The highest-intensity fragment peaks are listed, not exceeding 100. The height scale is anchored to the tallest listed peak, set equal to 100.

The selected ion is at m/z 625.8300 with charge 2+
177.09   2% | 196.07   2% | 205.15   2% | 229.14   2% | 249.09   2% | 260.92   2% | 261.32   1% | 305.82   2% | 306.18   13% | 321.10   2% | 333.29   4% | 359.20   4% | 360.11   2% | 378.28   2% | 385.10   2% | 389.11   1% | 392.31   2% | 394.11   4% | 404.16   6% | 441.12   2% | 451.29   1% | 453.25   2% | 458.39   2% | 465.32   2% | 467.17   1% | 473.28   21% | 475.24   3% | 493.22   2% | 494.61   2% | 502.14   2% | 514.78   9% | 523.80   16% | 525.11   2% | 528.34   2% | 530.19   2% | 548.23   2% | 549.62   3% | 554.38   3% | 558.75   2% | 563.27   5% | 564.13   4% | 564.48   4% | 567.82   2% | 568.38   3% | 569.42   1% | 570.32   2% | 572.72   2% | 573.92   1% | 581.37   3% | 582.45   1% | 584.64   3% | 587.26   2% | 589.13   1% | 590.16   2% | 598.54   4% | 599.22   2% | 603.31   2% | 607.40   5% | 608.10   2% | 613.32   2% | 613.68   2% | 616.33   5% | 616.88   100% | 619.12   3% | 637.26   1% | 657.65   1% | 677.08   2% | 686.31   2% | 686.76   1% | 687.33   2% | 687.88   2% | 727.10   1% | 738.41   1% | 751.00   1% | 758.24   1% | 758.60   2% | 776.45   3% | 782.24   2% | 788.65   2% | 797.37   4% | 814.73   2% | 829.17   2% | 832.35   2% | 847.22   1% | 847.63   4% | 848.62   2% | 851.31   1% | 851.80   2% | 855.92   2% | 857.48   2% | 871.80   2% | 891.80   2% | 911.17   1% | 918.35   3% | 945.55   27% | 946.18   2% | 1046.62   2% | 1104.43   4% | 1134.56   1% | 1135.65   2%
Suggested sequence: GFTPLM(+15.99)IAAWK
How sure: 0.99
Next best: none
Modifications: oxidation on M6 | Formula: C60H91N13O14S | Monoisotopic mass: 1249.6529 Da | Precursor mass error: -6.0 ppm | From protein: Ankyrin repeat domain-containing protein (AB1Y20_021219, A0AB34JKX2) | Observed mass: 1249.645 Da | Residues whose order the peaks leave open: G1-F2, P4-I7
Annotation:
| m/z | ion |
|---|---|
| 616.88 | precursor-H2O^2 |
| 945.55 | y8 |
| 473.28 | y8^2 |
| 523.80 | y9^2 |
| 306.18 | b3 |
| 514.78 | y9-H2O^2 |
| 404.16 | y3 |
| 1104.43 | b10 |
| 847.63 | b8 |
| 333.29 | y2 |
| 776.45 | b7 |
| 918.35 | b9 |
| 475.24 | y4 |
| 205.15 | b2 |
| 1046.62 | y9 |
| 570.32 | y5-H2O |
| 848.62 | b8 iso1 |

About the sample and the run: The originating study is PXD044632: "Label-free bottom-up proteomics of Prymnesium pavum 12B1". Taxon: Prymnesium parvum. Recorded for this sample: strain: 12B1; material: lyophilized cell pellet; extract: tryptic peptides (urea/SDS lysate). Proteins were proteolysed with trypsin. The fragmentation method was CID, and the measurements were made on Orbitrap Fusion. MS2 resolution: low (0.5 m/z tolerance).